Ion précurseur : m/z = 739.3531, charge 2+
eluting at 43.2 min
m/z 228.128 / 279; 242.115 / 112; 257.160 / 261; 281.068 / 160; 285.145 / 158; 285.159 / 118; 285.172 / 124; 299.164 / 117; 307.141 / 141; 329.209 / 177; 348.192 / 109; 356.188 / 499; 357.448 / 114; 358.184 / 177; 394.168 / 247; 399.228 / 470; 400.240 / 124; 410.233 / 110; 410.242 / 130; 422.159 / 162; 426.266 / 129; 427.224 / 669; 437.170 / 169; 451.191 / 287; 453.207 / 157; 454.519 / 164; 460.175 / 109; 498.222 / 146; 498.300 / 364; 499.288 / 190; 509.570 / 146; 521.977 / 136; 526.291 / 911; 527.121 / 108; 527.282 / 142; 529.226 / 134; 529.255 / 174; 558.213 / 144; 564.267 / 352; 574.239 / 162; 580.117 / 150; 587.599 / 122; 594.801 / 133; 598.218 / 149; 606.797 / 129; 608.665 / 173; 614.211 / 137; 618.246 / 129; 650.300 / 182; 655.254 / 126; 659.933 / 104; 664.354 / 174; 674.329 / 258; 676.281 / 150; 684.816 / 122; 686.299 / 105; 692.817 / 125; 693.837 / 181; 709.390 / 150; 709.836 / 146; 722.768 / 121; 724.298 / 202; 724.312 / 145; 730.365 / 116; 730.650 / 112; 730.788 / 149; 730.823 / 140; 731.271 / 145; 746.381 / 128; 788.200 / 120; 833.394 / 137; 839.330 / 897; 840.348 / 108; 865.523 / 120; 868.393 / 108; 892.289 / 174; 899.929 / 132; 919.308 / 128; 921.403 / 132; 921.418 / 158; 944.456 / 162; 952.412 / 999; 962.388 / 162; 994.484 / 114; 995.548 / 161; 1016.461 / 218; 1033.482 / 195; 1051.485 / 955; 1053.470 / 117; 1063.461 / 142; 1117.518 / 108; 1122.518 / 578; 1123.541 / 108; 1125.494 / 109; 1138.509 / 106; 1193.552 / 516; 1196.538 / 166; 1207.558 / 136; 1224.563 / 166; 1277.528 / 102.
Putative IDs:
- AGGVAAVIDC[+57.0215]IGSC[+57.0215]K - 0.99
Precursor mass error: -10.0 ppm | Bonds covered: 10 of 14 | Precursor neutral mass: 1476.692 Da | Peptide ends: one end was not made by the enzyme
What each peak is: a4 at 257.160, b4 at 285.159, y2 at 307.141, b5 at 356.188, y3 at 394.168, a6 at 399.228, b6 at 427.224, y4 at 451.191, a7 at 498.300, b7 at 526.291, y5 at 564.267, y6 at 724.312, y7 at 839.330, y8 at 952.412, y9-18 at 1033.482, y9 at 1051.485, y10 at 1122.518, y11 at 1193.552

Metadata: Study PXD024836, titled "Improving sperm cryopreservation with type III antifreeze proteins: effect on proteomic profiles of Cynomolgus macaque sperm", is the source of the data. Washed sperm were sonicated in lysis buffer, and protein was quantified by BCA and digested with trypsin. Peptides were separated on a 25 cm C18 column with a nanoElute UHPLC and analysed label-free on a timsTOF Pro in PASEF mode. The proteins had been digested by trypsin. Acquisition instrument: timsTOF Pro.